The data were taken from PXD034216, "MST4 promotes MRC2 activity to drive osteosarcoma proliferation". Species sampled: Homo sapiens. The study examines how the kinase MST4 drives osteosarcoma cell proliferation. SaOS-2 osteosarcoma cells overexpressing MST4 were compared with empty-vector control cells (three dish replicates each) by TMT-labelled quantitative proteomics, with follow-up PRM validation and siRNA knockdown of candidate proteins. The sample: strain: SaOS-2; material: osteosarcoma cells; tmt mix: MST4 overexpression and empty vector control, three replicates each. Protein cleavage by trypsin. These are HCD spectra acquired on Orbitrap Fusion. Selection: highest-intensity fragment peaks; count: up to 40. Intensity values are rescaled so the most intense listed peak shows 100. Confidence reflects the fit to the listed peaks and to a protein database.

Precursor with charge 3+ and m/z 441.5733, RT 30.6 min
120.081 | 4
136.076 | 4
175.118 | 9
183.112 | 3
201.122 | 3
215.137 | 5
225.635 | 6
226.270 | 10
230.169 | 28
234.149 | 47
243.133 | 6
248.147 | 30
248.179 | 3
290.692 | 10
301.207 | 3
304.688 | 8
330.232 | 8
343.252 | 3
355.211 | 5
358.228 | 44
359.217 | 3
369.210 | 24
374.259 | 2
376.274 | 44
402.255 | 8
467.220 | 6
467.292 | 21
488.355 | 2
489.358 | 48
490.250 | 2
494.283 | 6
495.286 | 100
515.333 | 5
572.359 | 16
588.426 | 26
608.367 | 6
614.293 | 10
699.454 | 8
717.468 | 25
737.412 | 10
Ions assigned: y(1) (175.118) | y(3) (467.220) | y(4) (614.293) | b(1) (301.207) | b(2) (402.255) | b(3) (515.333) | b(4) (572.359) | b(5)++ (355.211) | a(2) (374.259) | imm(F) (120.081) | imm(Y) (136.076) | whole tag (230.169)
Possible peptides:
  [TMT6plex]-ATLGHFYER (90%)
Calculated mass: 1321.6982 Da; Precursor mass error: -0.1 ppm; Bonds covered: 7 of 8; Species: Homo sapiens; Measured neutral mass: 1321.698 Da